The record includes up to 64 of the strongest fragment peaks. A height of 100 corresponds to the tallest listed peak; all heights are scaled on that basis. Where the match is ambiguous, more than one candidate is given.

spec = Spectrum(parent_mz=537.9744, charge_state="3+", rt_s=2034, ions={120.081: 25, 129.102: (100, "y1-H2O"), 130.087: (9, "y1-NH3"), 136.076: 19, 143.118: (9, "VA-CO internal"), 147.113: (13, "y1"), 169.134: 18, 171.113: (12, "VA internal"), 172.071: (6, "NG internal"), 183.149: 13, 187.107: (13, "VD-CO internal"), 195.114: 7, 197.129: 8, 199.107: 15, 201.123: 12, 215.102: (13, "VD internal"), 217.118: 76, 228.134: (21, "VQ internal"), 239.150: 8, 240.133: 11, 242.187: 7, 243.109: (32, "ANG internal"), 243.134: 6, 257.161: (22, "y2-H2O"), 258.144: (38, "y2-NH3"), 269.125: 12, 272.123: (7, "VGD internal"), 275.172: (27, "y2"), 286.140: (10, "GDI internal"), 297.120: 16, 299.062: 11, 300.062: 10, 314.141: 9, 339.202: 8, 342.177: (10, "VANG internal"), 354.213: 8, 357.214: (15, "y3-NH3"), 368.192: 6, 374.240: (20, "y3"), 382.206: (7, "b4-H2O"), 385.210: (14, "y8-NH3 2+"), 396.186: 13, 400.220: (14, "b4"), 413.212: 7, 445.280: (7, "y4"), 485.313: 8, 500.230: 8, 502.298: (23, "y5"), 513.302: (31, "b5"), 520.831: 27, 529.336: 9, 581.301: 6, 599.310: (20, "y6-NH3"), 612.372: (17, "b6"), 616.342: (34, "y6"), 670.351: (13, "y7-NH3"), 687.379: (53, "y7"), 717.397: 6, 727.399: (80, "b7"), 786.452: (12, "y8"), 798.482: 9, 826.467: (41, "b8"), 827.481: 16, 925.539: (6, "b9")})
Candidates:
- KVGDIVDVVANGAVQK (prob. 99%)
Modified residues: none
Chemical formula: C70H122N20O23
Monoisotopic mass: 1610.8992 Da
Share of listed intensity explained: 64%
Backbone bonds with an ion: 12 of 15
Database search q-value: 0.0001
From protein: 60S ribosomal protein L21-A (AA0117_g11844, A0A177E366)
Residues: 35-50
Neutral mass: 1610.901 Da
Residues the ladder does not order: K1-D4

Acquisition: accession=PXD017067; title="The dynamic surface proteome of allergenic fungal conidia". Recorded for this sample: organism: Alternaria alternata; material: resting conidia. The digest was prepared with trypsin. Instrument of acquisition: Q Exactive.